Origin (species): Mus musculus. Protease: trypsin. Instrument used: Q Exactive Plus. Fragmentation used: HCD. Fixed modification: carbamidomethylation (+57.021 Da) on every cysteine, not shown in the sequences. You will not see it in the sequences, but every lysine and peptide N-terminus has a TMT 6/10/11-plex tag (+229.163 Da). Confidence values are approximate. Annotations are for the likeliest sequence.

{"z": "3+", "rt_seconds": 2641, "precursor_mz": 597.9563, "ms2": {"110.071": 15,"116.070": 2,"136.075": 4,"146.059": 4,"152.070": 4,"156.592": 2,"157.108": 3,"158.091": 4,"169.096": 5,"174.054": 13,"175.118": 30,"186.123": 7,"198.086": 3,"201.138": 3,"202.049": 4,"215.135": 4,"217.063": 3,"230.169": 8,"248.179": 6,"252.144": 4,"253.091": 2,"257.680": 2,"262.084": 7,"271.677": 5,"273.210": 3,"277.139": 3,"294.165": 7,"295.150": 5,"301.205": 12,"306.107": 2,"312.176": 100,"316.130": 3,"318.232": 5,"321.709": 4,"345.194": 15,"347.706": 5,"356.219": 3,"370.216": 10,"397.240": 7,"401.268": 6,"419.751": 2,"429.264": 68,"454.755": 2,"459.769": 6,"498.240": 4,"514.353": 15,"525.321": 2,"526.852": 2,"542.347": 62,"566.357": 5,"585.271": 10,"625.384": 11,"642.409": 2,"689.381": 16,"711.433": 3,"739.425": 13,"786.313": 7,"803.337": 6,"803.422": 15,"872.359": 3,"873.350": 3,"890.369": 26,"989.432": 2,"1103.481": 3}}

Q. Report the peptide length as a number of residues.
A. Number of residues: 13.

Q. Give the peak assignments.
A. immonium H (110.071), y2(2+) (156.592), y1-H2O (157.108), y1-NH3 (158.091), y1 (175.118), intact tag (230.169), internal-DH (253.091), internal-M(ox)N (262.084), a1 (273.210), y2-H2O (294.165), y2-NH3 (295.150), b1 (301.205), internal-SW(diox) (306.107), y2 (312.176), a2 (401.268), b2 (429.264), y4 (498.240), a3 (514.353), b3-NH3 (525.321), b3 (542.347), y5 (585.271), b4-CH4SO (625.384), b4 (689.381), b5-CH4SO (739.425), y6-NH3 (786.313), y6 (803.337), b5 (803.422), y7-H2O (872.359), y7-NH3 (873.350), y7 (890.369), y8 (989.432), y9 (1103.481)

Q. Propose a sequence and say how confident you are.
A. AQIM(ox)NVSW(diox)SADHR
Reliability: 90%

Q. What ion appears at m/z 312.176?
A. That's y2 at m/z 312.176, in other words the last 2 residues (HR), charge 1+.

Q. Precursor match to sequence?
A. The error is -5.7 ppm relative to the theoretical m/z of 597.9597.